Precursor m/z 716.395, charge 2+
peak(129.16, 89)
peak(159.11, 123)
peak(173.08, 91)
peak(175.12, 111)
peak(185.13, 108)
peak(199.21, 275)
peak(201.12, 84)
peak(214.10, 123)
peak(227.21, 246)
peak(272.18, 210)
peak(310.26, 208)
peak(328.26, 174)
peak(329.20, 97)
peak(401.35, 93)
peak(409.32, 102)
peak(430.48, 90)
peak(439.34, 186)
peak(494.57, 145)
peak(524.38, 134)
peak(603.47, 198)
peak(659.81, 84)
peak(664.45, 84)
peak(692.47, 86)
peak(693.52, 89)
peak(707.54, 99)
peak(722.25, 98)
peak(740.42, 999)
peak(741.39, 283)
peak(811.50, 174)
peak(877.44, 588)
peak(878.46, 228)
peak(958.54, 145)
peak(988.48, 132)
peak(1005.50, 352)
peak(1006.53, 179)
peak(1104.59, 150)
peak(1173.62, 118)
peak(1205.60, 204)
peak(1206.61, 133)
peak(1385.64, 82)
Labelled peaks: y1 185.13; y2 272.18; y3 401.35; y6 740.42; y7 877.44; y7(2+) 439.34; y8 1005.50; y9 1104.59; y10 1205.60; y10(2+) 603.47; y11(2+) 659.81; b2 227.21; b3 328.26; b6 692.47; y7-H2O(2+) 430.48; y8-NH3 988.48; b3-H2O 310.26; b4-H2O 409.32; a2 199.21; a6 664.45; p-H2O(2+) 707.54; y6 iso1 741.39; y7 iso1 878.46; y8 iso1 1006.53; y10 iso1 1206.61
Candidate peptides:
1. LLTVQHPLEESR(+10) - almost certain
Theoretical neutral mass: 1430.7757 Da
Explained intensity: 76%
Cleavages seen: 9 of 11
Order taken from the database: P7-E9

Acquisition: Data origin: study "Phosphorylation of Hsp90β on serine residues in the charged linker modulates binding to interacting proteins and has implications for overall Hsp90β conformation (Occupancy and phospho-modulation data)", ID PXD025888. Biological source: Homo sapiens. Acquisition was done on Orbitrap Fusion. Expect fragment mass errors of up to 0.5 m/z.